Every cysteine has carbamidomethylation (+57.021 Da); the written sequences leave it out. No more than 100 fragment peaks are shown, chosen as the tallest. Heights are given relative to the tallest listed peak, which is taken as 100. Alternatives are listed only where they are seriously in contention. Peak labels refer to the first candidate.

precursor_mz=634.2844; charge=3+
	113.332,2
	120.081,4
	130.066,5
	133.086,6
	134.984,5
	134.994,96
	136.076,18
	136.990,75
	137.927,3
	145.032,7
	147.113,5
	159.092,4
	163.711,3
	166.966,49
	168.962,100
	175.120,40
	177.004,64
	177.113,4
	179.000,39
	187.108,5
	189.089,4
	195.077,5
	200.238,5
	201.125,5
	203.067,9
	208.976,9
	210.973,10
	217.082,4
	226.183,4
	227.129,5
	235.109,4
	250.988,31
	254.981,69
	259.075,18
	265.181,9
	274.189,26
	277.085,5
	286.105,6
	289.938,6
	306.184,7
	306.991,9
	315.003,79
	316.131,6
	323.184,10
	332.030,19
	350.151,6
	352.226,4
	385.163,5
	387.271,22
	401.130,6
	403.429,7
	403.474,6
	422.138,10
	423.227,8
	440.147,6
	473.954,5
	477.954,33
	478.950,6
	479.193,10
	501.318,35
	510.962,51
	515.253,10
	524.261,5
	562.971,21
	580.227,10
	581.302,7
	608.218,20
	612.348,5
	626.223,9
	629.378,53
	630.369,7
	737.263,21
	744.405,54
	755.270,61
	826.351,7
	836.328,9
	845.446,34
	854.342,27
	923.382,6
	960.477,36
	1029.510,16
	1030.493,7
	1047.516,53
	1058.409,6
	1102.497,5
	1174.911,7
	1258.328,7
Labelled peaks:
* 755.270 = b5
* 744.405 = y6
* 629.378 = y5
* 1047.516 = y9
* 175.120 = y1
* 960.477 = y8
* 501.318 = y4
* 845.446 = y7
* 854.342 = b6
* 274.189 = y2
* 387.271 = y3
* 737.263 = b5-H2O
* 608.218 = b4-H2O
* 259.075 = b2-H2O
* 136.076 = Y immonium
* 1029.510 = y9-H2O
* 422.138 = b3-H2O
* 515.253 = y9-H2O²⁺
* 479.193 = int(YWE)
* 626.223 = b4
* 836.328 = b6-H2O
* 423.227 = y7²⁺
* 826.351 = a6
* 1030.493 = y9-NH3
* 440.147 = b3
* 612.348 = y5-NH3
* 524.261 = y9²⁺
* 277.085 = b2
* 159.092 = W immonium
Likeliest peptide: EM(+15.99)YWEVSDTDQNLVR
Assignment confidence: 99%
Theoretical neutral mass: 1899.8309 Da
Precursor mass error: +0.3 ppm
Bonds covered: 13 of 14
Source protein: PiggyBac transposable element-derived protein 1 (PGBD1, Q96JS3)
Species: Homo sapiens
Stretches of unproven order: E1-M2

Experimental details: Source organism: Homo sapiens. Protease used: trypsin. Fragmentation | HCD.